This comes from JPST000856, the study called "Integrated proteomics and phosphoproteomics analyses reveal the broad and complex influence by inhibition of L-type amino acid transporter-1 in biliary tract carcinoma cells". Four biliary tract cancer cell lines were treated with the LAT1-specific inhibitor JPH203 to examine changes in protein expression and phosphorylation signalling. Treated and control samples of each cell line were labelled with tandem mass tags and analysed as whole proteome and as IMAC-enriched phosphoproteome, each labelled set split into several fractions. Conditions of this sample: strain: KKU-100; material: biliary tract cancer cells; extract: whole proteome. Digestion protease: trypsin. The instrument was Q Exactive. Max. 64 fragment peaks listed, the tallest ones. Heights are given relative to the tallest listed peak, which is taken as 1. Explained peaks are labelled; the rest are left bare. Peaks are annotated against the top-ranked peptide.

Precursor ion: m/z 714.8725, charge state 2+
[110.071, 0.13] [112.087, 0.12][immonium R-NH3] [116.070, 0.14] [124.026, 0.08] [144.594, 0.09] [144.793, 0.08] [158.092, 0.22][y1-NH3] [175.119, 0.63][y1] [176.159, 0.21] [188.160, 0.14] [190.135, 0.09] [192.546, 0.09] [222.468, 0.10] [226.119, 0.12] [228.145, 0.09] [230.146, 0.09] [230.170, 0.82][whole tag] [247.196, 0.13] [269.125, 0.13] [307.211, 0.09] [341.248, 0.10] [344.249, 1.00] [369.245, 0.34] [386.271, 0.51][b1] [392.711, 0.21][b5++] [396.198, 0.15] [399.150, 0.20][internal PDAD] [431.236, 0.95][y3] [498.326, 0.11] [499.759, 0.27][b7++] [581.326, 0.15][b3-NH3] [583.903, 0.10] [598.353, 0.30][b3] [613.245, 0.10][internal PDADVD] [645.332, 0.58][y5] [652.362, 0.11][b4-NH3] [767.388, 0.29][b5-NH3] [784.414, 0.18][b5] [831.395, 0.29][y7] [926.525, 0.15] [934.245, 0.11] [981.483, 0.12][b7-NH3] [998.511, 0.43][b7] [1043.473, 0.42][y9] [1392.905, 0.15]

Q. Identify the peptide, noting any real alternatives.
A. (tmt)-RPDADVDQQR
P(correct): 99%
Next best: none

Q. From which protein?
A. DnaJ homolog subfamily C member 15 (DNAJC15, Q9Y5T4), residues 26 to 35.

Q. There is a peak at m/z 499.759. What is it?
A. For m/z 499.759, the assignment is b7++: the first 7 residues (RPDADVD), charge 2+.